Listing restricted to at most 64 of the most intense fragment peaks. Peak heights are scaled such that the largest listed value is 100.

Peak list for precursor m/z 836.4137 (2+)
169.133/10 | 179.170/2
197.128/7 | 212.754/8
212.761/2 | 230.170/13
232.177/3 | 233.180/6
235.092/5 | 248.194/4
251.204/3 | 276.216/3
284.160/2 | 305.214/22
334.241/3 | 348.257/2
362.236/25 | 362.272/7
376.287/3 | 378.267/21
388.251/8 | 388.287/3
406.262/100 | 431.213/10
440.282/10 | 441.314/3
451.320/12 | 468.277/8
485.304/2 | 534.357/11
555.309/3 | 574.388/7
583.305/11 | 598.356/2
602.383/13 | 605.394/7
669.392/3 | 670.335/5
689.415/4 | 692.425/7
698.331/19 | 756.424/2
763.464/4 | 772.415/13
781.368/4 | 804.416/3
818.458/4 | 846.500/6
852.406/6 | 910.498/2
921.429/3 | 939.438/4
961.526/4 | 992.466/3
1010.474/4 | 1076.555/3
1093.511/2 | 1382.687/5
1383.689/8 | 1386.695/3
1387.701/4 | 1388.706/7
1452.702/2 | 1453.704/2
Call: [TMTpro]-YDDM[Oxidation]ASAM[Oxidation]K[TMTpro] - 0.90
Molecular formula: C58[13C]14H116N12[15N]4O24S2
Backbone bonds with an ion: 7 of 8
Protein's organism: Rattus norvegicus
Precursor neutral mass: 1670.813 Da
Peak identities:
y1	451.32
y2	598.36
y3	669.39
y4	756.42
b1	468.28
b2	583.31
b3	698.33
y2-CH4SO	534.36
y3-CH4SO	605.39
y4-CH4SO	692.43
y5-CH4SO	763.46
y6-CH4SO	910.50
b4-CH4SO	781.37
b5-CH4SO	852.41
b6-CH4SO	939.44
b7-CH4SO	1010.47
a1	440.28
a2	555.31
a3	670.34
parent-CH4SO²⁺	804.42
intact tag	305.21

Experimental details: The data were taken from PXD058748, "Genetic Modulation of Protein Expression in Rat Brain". Organism of origin: Rattus norvegicus. Sample details: material: whole brain. Proteins were digested with trypsin. How were the spectra acquired? On Orbitrap Fusion, using HCD.